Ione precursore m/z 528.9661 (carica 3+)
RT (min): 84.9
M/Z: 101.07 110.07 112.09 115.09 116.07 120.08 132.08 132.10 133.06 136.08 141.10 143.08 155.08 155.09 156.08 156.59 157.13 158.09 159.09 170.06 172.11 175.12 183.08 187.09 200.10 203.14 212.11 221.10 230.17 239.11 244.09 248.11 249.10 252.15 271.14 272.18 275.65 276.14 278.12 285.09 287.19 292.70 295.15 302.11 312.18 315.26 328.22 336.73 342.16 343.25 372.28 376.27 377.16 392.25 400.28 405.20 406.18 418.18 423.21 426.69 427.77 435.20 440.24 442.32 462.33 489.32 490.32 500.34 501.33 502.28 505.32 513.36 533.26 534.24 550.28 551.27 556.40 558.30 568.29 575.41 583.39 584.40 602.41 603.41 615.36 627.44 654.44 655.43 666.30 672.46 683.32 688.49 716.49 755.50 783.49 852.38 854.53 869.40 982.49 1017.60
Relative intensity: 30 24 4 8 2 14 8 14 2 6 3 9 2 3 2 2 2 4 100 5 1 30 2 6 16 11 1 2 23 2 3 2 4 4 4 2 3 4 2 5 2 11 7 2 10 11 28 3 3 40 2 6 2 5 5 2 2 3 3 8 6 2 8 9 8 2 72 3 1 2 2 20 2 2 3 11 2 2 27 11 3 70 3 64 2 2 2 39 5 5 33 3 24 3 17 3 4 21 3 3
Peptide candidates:
* (+229.16)-LFLLWDQQHR [99%]
Modified residues: a TMT 6/10/11-plex tag on the N-terminus
Mass error: -0.7 ppm
Intensity explained: 61%
Bonds covered: 9 of 9
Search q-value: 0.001
Source protein: Serpin family G member 1 (SERPING1, A0A8P0NZC4)
Protein's organism: Canis lupus
Observed mass: 1583.876 Da
Fragment matches: 101.07 = Q immonium, 110.07 = H immonium, 112.09 = R-NH3 immonium, 120.08 = F immonium, 156.59 = y(2)^2+, 158.09 = y(1)-NH3, 159.09 = W immonium, 175.12 = y(1), 212.11 = y(3)-NH3^2+, 230.17 = cleaved tag, 244.09 = internal-DQ, 276.14 = y(4)-NH3^2+, 295.15 = y(2)-NH3, 302.11 = internal-WD, 312.18 = y(2), 315.26 = a(1), 342.16 = y(5)^2+, 343.25 = b(1), 423.21 = y(3)-NH3, 426.69 = y(6)-NH3^2+, 435.20 = y(6)^2+, 440.24 = y(3), 462.33 = a(2), 490.32 = b(2), 550.28 = y(4)-H2O, 551.27 = y(4)-NH3, 568.29 = y(4), 575.41 = a(3), 603.41 = b(3), 666.30 = y(5)-NH3, 683.32 = y(5), 688.49 = a(4), 716.49 = b(4), 852.38 = y(6)-NH3, 869.40 = y(6), 982.49 = y(7), 1017.60 = b(6)

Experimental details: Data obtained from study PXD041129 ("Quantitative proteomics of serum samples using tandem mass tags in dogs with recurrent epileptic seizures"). Organism of origin: Canis lupus. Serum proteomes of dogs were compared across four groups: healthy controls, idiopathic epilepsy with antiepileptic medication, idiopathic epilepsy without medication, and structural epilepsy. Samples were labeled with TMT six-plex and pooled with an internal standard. The protein sample was treated with trypsin for digestion. What were the spectra measured on? Q Exactive.